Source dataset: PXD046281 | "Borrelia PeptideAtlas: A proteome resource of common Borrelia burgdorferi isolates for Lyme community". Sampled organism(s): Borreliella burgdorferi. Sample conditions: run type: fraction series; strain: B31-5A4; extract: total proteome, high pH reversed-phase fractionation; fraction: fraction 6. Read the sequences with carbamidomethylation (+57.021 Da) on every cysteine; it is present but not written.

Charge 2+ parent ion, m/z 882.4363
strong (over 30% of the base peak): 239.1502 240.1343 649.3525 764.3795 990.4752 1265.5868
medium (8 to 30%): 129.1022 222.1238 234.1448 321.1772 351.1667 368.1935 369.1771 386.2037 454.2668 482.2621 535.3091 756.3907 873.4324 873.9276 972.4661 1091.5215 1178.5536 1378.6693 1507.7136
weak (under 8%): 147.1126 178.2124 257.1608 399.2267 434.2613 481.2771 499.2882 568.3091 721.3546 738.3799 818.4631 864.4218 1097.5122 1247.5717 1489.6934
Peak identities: y1 = 147.11; y2 = 234.14; y3 = 321.18; y4 = 434.26; y5 = 535.31; y6 = 649.35; y7 = 764.38; y9 = 990.48; y10 = 1091.52; y11 = 1178.55; y12 = 1265.59; y13 = 1378.67; y14 = 1507.71; b2 = 257.16; b3 = 386.20; b4 = 499.29; y1-H2O = 129.10; y9-H2O = 972.47; y12-H2O = 1247.57; y14-H2O = 1489.69; b2-H2O = 239.15; b2-NH3 = 240.13; b3-H2O = 368.19; b3-NH3 = 369.18; b4-H2O = 481.28; b4-NH3 = 482.26; b5-H2O = 568.31; b7-H2O = 756.39; b10-H2O = 1097.51; precursor-H2O++ = 873.43; precursor-NH3++ = 873.93
Candidate: QKEISSTPEN[+0.9840]NTLSSK 90%; alternatively QKEISSTPENN[+0.9840]TLSSK 10%
Elemental formula: C72H122N20O31
Monoisotopic mass: 1762.8585 Da
Precursor error: -0.2 ppm
Backbone bonds with an ion: 13 of 15
Precursor neutral mass: 1762.858 Da
Residues the ladder does not order: Q1-K2, P8-E9